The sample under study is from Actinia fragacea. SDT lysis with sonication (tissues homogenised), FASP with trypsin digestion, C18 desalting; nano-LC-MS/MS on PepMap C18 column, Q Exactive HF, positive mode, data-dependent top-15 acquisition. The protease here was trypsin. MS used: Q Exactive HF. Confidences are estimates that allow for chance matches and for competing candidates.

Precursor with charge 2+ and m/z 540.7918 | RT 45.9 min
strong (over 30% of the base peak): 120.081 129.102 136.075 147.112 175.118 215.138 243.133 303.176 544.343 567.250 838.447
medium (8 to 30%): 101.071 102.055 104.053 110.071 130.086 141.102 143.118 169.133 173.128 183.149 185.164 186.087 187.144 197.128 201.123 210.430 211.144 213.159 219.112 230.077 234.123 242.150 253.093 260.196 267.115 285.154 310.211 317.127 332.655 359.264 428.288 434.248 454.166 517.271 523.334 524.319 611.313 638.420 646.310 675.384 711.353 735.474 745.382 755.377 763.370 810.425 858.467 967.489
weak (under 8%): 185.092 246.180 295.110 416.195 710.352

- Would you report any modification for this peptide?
  The answer is no.

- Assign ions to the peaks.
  {"147.112": "y1 +K", "260.196": "y2 +L", "359.264": "y3 +V", "544.343": "y5 +GQ", "675.384": "y6 +M", "838.447": "y7 +Y", "967.489": "y8 +E", "243.133": "b2 +LE", "129.102": "y1-H2O", "130.086": "y1-NH3", "215.138": "a2", "285.154": "int GQV", "317.127": "int MGQ", "416.195": "int MGQV", "101.071": "imm Q", "102.055": "imm E", "104.053": "imm M", "136.075": "imm Y"}

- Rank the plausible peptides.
  LEYMGQVLK
ID confidence: 0.99
Lower-ranked matches: n/a

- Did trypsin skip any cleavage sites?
  None were missed.

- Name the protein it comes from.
  Cholesterol 24-hydroxylase (LOC116302235, A0A6P8IKY2, Actinia tenebrosa), residues 358 to 366.

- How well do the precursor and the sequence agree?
  The expected m/z is 540.7915, making the error +0.5 ppm.

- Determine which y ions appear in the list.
  y1, y2, y3, y5, y6, y7 and y8.